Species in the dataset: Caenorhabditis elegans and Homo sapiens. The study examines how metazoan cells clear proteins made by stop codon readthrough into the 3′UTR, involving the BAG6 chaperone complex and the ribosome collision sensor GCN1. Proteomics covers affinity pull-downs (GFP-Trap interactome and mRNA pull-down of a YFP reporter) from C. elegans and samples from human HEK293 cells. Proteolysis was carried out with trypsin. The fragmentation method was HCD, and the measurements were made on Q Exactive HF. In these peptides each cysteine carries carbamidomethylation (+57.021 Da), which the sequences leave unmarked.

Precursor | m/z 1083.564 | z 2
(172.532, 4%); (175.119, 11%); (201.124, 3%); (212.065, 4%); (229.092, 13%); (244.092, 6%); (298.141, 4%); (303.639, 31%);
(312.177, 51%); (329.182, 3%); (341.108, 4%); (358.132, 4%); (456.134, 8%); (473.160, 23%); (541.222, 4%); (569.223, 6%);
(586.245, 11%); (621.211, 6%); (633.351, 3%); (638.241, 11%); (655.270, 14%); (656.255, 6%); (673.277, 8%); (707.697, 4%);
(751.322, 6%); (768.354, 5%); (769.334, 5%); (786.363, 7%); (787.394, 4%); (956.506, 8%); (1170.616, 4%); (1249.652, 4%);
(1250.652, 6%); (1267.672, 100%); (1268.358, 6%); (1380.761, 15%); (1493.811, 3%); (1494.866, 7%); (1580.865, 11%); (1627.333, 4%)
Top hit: NNEDISIIPPLFTVSVDHR, 0.99
Mods: none
Formula: C96H152N26O31
Explained intensity: 75%
Backbone bonds with an ion: 10 of 18
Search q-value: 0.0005
Source protein: Translocon-associated protein subunit delta (SSR4, P51571)
Protein positions: 121-139
Species: Homo sapiens
Fragment annotation: 175.12: y1, 201.12: internal IS, 212.07: b2-NH3, 229.09: b2, 244.09: internal NE, 312.18: y2, 341.11: b3-NH3, 358.13: b3, 456.13: b4-NH3, 473.16: b4, 569.22: b5-NH3, 586.25: b5, 655.27: b6-H2O, 656.26: b6-NH3, 673.28: b6, 768.35: b7-H2O, 769.33: b7-NH3, 786.36: b7, 1170.62: y10, 1249.65: y11-H2O, 1250.65: y11-NH3, 1267.67: y11, 1380.76: y12, 1580.87: y14